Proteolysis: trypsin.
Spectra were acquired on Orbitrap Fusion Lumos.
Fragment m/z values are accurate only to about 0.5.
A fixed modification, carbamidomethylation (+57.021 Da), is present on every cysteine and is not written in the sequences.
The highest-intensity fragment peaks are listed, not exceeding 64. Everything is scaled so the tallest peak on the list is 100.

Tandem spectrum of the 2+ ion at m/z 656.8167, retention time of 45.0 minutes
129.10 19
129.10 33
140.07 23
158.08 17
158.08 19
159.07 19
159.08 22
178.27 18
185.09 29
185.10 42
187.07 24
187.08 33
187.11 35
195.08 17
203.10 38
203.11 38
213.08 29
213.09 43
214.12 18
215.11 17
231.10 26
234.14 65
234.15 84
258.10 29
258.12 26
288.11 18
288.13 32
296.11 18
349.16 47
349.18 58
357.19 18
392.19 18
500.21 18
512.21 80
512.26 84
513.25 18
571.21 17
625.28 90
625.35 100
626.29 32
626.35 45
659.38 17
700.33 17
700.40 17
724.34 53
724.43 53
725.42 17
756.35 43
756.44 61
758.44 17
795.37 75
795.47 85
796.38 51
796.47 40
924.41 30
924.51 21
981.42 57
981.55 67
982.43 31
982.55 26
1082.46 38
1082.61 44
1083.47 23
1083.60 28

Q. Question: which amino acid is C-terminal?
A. It is lysine (K).

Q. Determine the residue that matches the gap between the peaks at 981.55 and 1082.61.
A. Gap: 101.06 | Match: threonine (T) | Residue mass: 101.05

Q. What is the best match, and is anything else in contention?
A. ETTGEAVLYDSK, confident

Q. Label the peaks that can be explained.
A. 625.35 y5, 795.47 y7, 234.15 y2, 512.26 y4, 981.55 y9, 349.18 y3, 724.34 y6, 796.38 y7 iso1, 1082.61 y10, 213.09 b2-18, 203.11 a2, 129.10 y1-18, 626.29 y5 iso1, 982.43 y9 iso1, 924.41 y8, 231.10 b2, 1083.47 y10 iso1, 500.21 b5-18, 513.25 y4 iso1, 571.21 b6-18

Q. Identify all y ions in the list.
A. y2, y3, y4, y5, y6, y7, y8, y9 and y10.

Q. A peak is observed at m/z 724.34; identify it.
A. That's y6 at m/z 724.34, in other words the last 6 residues (VLYDSK), charge 1+.